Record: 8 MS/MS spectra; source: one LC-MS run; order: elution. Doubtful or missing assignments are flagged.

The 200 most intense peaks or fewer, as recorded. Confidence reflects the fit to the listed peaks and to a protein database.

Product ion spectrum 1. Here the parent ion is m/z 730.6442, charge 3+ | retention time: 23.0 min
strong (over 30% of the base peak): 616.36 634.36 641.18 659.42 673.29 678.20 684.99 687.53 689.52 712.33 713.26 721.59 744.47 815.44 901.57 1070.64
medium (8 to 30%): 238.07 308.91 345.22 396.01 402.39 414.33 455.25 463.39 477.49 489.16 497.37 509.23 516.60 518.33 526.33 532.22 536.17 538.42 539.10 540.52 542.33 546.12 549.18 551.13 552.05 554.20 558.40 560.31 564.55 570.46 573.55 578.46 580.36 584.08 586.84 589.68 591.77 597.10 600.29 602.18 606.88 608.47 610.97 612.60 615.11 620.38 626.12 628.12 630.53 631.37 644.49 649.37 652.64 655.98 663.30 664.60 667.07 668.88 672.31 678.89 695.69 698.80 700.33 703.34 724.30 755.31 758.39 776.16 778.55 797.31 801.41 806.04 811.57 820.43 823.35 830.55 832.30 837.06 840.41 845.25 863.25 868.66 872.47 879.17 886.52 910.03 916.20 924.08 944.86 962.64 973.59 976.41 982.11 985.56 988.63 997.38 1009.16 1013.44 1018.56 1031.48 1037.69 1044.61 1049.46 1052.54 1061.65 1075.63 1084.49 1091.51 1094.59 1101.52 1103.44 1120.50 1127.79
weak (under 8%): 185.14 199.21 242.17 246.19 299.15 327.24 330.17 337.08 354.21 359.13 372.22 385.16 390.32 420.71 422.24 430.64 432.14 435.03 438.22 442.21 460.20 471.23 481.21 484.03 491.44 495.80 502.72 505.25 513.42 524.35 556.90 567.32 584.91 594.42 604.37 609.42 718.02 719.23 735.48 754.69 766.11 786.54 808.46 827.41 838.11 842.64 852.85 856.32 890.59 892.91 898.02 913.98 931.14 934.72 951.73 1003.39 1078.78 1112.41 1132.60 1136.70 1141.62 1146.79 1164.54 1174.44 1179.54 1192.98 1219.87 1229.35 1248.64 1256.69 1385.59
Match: (cam)-GDDGSAESSADAPSAAGAPESAGR, uncertain, 60% / GDD(cam)GSAESSADAPSAAGAPESAGR, outside chance, 5% / GD(cam)DGSAESSADAPSAAGAPESAGR, outside chance, 5% / none of these, outside chance, 30%
These differ only in where the modification sits.
Labelled peaks under the best match:
y8+	744.47
y6+	616.36
y9+	815.44
y12+	1070.64
y7+	687.53
y10+	886.52
y11+	973.59
b12+	1120.50
b11+	1049.46
y15++	664.60
b6+	560.31
b11-H2O+	1031.48
b8-H2O+	758.39
b3+	345.22
b6-H2O+	542.33
b5+	489.16
y4+	390.32
y14+	1256.69
b5-H2O+	471.23
y13+	1141.62
b3-H2O+	327.24

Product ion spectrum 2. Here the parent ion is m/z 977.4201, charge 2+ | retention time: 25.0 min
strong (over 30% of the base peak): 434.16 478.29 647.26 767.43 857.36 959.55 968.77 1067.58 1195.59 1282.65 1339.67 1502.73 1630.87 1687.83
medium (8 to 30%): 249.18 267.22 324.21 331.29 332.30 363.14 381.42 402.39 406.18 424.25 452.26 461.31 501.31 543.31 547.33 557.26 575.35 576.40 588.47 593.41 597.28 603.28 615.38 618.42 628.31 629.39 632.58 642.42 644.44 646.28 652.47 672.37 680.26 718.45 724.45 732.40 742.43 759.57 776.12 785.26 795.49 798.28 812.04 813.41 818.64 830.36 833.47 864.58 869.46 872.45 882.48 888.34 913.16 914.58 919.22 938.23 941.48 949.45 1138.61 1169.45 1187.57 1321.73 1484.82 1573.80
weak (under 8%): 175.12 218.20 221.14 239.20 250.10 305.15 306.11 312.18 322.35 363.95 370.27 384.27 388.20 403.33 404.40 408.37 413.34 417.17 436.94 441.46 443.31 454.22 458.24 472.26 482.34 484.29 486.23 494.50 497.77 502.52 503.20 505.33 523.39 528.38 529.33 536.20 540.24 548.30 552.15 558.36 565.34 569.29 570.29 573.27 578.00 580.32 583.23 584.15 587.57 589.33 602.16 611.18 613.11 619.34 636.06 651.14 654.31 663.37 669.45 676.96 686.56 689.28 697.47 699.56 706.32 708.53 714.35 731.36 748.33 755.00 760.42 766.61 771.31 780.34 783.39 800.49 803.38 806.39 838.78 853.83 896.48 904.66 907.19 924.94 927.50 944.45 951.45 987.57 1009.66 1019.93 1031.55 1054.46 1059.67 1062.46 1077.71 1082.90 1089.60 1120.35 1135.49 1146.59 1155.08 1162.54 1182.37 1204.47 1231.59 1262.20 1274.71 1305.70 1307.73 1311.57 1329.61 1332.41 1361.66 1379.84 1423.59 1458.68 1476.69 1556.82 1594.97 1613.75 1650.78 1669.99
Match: EHGGAYGSGAGQDSSN(deam)GVFR, secure, 99%
Error: +0.4 ppm; Share of listed intensity explained: 44%; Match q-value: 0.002
Labelled peaks:
y18+	1687.83
y4+	478.29
y14+	1339.67
y15+	1502.73
y12+	1195.59
p-H2O++	968.77
y7+	767.43
y17+	1630.87
b5-H2O+	434.16
y13+	1282.65
y10+	1067.58
y5+	593.41
b2+	267.22
b5+	452.26
y5-H2O+	575.35
y19++	913.16
y8+	882.48
y16+	1573.80
b6-H2O+	597.28
b6+	615.38
y11+	1138.61
b2-H2O+	249.18
b3+	324.21
b4-H2O+	363.14
b13+	1187.57
y4-NH3+	461.31
b10-H2O+	869.46
a5+	424.25
a7+	644.44
b7+	672.37
b13-H2O+	1169.45
y17-NH3+	1613.75
b16+	1476.69
b11+	944.45
y1+	175.12
b16-H2O+	1458.68
b15+	1361.66
y2+	322.35
a2+	239.20
a8+	731.36
y6-NH3+	663.37
b12-H2O+	1054.46
b14+	1274.71
b7-H2O+	654.31

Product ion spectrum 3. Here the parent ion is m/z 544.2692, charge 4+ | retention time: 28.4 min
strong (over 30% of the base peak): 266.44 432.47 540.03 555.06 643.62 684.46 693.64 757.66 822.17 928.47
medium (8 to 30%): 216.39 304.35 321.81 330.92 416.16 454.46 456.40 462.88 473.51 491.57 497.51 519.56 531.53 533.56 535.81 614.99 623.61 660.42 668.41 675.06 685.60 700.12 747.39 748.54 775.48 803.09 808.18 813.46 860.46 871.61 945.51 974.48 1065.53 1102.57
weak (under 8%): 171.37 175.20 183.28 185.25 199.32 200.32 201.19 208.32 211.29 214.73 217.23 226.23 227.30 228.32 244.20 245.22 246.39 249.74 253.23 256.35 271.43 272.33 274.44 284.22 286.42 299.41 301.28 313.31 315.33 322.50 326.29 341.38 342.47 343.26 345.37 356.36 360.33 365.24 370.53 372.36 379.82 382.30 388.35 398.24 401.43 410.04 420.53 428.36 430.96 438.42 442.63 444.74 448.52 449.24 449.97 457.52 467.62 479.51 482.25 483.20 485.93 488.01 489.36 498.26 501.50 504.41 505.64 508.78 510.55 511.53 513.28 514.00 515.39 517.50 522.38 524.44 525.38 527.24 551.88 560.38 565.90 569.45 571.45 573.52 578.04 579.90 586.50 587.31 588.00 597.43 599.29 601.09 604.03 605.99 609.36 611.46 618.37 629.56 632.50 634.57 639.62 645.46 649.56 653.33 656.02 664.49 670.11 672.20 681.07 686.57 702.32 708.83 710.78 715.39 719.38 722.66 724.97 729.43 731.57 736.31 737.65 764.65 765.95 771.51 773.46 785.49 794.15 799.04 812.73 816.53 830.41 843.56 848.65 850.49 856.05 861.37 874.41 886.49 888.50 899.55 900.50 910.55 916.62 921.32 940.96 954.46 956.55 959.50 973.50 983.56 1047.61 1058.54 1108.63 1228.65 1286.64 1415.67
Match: ARDILDEDHYGLDEVKER with an M+1 precursor, secure, 99%
Share of listed intensity explained: 54%; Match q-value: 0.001
Labelled peaks:
b13++	757.66
b14++	822.17
b8+	928.47
b6+	684.46
y9++	555.06
y3+	432.47
y4++	266.44
b11++	643.62
b9++	533.56
y8++	473.51
y10+++	416.16
b7+	813.46
y4+	531.53
b12++	700.12
y13++	803.09
y12+++	497.51
y11+++	454.46
y10++	623.61
b10++	614.99
b4+	456.40
y13+++	535.81
b6+ isotope	685.60
y8+	945.51
y2+	304.35
y6+	775.48
y5+	660.42
b9+	1065.53
y5++	330.92
b15++	871.61
y11++	681.07
b5+	569.45
b2+	228.32
a2+	200.32
y16++	973.50
y9+	1108.63
y1+	175.20
b3+	343.26
y7+	888.50
b4+ isotope	457.52

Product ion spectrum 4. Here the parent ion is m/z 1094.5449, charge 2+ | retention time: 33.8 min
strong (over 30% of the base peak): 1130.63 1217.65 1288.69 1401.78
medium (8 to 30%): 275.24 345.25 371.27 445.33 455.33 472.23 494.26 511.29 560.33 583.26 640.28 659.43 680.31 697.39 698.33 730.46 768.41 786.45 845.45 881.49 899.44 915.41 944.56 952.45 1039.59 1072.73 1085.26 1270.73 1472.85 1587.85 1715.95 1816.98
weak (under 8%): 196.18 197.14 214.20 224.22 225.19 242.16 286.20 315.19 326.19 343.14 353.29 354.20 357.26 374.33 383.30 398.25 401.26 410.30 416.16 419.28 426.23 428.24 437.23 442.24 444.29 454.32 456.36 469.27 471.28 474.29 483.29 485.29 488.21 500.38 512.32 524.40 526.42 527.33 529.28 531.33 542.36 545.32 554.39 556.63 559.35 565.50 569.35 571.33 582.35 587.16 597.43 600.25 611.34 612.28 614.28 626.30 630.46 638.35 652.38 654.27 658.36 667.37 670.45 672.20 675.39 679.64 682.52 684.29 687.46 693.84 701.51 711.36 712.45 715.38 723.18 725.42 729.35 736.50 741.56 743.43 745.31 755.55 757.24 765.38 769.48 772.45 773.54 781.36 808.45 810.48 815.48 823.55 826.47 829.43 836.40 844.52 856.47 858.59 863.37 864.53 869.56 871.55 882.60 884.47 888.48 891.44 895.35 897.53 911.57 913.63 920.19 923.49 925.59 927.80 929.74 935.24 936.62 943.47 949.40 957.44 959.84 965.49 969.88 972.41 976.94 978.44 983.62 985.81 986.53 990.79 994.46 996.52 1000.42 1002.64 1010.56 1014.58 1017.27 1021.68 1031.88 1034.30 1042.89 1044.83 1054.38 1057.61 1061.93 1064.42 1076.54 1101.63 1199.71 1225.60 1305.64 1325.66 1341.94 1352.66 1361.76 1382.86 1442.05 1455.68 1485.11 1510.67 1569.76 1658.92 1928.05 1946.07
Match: QLETGADAIASGEVDAVDAVGAK with an M+1 precursor, secure, 99%
Share of listed intensity explained: 54%; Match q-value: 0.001
Labelled peaks:
y14+	1288.69
y13+	1217.65
y15+	1401.78
y12+	1130.63
y8+	730.46
b8-H2O+	768.41
y6+	560.33
y16+	1472.85
p-H2O++	1085.26
y17+	1587.85
y9+	845.45
y10+	944.56
y20+	1816.98
y5+	445.33
b7-H2O+	697.39
y19+	1715.95
b9-H2O+	881.49
b8+	786.45
y7+	659.43
b5-H2O+	511.29
y14-H2O+	1270.73
b6-NH3+	583.26
b3+	371.27
b9+	899.44
y3+	275.24
b4+	472.23
b4-NH3+	455.33
b10-H2O+	952.45
b11-H2O+	1039.59
b5+	529.28
b6-H2O+	582.35
b2+	242.16
y18+	1658.92
b3-NH3+	354.20
y4+	374.33
y6-H2O+	542.36
b7+	715.38
a2+	214.20
b4-H2O+	454.32
y21+	1946.07
b3-H2O+	353.29
b2-NH3+	225.19
a4+	444.29
b13-H2O+	1225.60
a9+	871.55
b2-H2O+	224.22
b14-NH3+	1325.66
b11+	1057.61
a7+	687.46
y4-NH3+	357.26

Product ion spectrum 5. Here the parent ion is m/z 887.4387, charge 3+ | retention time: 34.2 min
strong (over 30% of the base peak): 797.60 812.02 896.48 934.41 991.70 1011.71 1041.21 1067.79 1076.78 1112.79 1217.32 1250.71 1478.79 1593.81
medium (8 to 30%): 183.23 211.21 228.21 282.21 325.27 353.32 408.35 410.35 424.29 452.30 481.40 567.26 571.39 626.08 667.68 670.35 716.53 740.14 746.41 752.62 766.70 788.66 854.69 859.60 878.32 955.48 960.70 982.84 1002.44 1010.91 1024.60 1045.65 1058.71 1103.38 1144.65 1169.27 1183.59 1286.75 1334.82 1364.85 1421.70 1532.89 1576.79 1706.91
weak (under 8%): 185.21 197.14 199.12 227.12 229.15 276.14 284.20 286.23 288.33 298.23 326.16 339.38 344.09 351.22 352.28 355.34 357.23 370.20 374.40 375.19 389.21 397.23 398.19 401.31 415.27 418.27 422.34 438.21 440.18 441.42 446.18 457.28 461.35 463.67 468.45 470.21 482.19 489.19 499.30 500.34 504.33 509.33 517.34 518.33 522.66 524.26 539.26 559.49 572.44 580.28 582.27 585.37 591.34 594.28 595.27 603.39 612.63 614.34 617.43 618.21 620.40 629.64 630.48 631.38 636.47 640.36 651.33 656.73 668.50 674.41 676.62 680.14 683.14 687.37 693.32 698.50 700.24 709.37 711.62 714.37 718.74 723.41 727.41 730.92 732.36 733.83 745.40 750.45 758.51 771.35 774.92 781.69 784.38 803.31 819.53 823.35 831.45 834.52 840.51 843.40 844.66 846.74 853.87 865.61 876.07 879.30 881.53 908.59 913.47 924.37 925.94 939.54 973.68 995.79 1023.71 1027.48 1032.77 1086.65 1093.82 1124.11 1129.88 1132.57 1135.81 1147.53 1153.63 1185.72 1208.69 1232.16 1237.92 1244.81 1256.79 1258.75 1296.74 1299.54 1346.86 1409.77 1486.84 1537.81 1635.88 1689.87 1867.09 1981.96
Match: GAVPLAAVDC(cam)LN(deam)GGNPEKPEVYGGFK, secure, 98%
Error: -0.4 ppm; Share of listed intensity explained: 47%; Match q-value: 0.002
Labelled peaks:
y8+	896.48
y11+	1250.71
y20-H2O++ or b11+	1067.79
y18++	991.70
y20++	1076.78
y15+	1593.81
y23++	1217.32
y14+	1478.79
y19++	1041.21
y23+++	812.02
y17++	934.41
y15++	797.60
y9+	1024.60
y14++	740.14
y11++	626.08
y5+	571.39
y4+	408.35
y6+	670.35
y13+	1421.70
y16+	1706.91
a5+	410.35
y15-NH3+	1576.79
a6+	481.40
b3+	228.21
b4+	325.27
y12+	1364.85
y15-H2O++	788.66
b21++	1045.65
y10+	1153.63
y18+	1981.96
y3+	351.22
b6+	509.33
y5+ isotope	572.44
b14+	1296.74

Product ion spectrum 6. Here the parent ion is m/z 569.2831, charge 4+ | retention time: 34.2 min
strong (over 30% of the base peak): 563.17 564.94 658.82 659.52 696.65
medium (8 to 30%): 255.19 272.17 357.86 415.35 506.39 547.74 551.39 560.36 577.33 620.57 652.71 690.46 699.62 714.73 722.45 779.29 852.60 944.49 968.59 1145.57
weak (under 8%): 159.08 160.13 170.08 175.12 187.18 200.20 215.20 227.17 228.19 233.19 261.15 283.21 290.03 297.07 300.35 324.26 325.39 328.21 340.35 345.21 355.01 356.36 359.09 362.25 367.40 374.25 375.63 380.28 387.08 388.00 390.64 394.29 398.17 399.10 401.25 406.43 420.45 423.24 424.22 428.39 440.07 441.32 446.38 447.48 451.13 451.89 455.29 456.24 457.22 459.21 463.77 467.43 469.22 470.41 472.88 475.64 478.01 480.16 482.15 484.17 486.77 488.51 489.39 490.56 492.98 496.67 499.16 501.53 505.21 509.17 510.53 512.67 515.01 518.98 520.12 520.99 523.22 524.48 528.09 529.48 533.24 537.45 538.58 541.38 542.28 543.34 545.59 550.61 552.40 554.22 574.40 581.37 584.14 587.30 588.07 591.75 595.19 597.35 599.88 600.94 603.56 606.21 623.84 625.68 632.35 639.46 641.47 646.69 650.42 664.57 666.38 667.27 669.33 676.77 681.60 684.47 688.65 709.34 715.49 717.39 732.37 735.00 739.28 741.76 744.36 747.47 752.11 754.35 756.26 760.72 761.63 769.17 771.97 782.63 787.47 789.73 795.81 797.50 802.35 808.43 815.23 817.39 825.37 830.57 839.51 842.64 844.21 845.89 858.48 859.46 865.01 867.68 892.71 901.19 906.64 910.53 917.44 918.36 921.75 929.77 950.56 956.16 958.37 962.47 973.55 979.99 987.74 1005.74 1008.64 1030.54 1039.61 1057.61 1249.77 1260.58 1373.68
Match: WLDGDVRGPGYLDDHAFLAR with an M+1 precursor, secure, 99%
Share of listed intensity explained: 38%; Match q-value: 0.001
Labelled peaks:
y18+++	658.82
y19+++	696.65
y15+++	563.17
p-H2O++++	564.94
y17+++	620.57
y5+	577.33
y6+ or b13-NH3++	714.73
b3+	415.35
y4+	506.39
a2+	272.17
y5-NH3+	560.36
y6++	357.86
y8+	944.49
a9+	968.59
b5+	587.30
y9+	1057.61
y1+	175.12

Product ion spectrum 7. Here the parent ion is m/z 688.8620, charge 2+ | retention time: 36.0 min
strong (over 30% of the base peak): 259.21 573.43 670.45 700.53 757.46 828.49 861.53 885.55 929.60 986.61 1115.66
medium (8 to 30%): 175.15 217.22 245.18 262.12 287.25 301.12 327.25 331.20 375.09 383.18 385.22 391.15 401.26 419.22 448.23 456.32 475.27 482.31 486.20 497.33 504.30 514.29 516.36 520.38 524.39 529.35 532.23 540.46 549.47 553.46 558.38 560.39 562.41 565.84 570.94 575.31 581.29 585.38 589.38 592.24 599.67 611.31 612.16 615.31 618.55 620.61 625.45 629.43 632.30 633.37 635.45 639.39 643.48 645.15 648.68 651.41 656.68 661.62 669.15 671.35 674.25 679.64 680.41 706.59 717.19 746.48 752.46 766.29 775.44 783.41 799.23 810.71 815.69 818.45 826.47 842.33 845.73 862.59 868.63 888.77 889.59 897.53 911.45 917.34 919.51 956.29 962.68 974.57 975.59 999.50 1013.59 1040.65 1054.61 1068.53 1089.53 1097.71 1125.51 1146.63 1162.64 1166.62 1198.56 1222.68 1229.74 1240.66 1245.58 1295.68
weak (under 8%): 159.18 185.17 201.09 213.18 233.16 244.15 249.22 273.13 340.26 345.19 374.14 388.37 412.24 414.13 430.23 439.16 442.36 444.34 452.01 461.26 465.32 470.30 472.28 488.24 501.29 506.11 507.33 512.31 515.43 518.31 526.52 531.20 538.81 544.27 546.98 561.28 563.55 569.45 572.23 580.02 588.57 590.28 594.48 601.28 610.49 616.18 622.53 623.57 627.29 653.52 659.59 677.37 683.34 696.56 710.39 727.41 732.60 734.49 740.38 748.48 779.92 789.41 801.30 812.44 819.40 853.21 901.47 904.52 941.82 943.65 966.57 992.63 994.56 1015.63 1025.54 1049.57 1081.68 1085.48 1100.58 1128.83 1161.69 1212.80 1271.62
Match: FNE(cam)TQALDLLR, uncertain, 40% / FNETQALD(cam)LLR, outside chance, 30% / none of these, outside chance, 30%
These differ only in where the modification sits.
Labelled peaks under the best match:
y9+	1115.66
y8+	929.60
y7+	828.49
y6+	700.53
b7+	861.53
y5+	629.43
b2+	262.12
y10+	1229.74
y3+	401.26
y4+	516.36
y9++	558.38
b2-NH3+	245.18
b4-NH3+	532.23
b3+	448.23
b7+ isotope	862.59
y1+	175.15
b9+	1089.53
b5+	677.37
b3-H2O+	430.23
b2-H2O+	244.15
b4-H2O+	531.20
b6+	748.48

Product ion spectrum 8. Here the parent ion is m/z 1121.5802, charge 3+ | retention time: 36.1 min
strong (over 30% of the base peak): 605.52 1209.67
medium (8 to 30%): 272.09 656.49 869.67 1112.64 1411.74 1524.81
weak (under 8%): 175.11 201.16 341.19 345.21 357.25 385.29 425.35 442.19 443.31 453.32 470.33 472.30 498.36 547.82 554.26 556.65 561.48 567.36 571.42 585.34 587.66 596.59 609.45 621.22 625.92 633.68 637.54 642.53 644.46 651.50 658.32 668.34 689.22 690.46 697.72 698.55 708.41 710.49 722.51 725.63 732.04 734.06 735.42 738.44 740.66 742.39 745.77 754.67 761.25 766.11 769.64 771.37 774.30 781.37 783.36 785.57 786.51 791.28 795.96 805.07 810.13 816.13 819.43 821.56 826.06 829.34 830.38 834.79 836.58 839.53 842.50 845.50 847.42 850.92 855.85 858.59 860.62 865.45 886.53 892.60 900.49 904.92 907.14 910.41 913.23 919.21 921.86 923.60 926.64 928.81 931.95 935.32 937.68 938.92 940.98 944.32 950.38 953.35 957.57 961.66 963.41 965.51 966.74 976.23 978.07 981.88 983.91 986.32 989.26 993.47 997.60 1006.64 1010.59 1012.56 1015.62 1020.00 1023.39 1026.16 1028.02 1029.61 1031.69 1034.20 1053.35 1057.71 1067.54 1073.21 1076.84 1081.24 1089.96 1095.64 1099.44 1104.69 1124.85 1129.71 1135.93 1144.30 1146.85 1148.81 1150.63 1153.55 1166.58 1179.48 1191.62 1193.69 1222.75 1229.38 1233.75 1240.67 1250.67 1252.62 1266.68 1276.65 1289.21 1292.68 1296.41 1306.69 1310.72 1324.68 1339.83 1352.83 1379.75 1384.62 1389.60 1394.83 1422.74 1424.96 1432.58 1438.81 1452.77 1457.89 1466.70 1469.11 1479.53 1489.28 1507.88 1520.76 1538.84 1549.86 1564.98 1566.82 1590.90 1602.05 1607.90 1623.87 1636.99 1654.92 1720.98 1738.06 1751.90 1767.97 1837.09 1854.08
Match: AEALLSTSEKVHQITEVLSDPPETEPVDVAR with an M+2 precursor, secure, 99%
Share of listed intensity explained: 43%
Labelled peaks:
y11+	1209.67
y11++	605.52
y10+	1112.64
y13+	1411.74
b16++	869.67
b3+	272.09
y6+	656.49
y14+	1524.81
y8+	886.53
y12+	1324.68
b4+	385.29
y11-H2O+	1191.62
b12+	1266.68
y9+	1015.62
b13+	1394.83
b11+	1129.71
y15+	1623.87
b14+	1507.88
y3+	345.21
b15++	805.07
b10-H2O+	1012.56
y17+	1854.08
b16+	1738.06
b5+	498.36
y9-H2O+	997.60
y10-NH3+	1095.64

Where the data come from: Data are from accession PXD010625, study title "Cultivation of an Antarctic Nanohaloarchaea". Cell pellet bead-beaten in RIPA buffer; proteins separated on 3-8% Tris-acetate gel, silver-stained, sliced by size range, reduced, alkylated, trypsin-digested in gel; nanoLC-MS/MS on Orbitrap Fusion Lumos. Experimental condition: run type: fraction series; organism: Candidatus Nanohaloarchaeum antarcticus with Halorubrum lacusprofundi (enrichment co-culture); material: cells (whole cell protein extract); extract: SDS-PAGE gel slice, in-gel trypsin digest; fraction: gel slice 95-175 kDa. The peptides come from proteins digested with trypsin. These spectra were measured on Orbitrap Fusion Lumos. Fragment masses are of low resolution, good to about 0.5 m/z.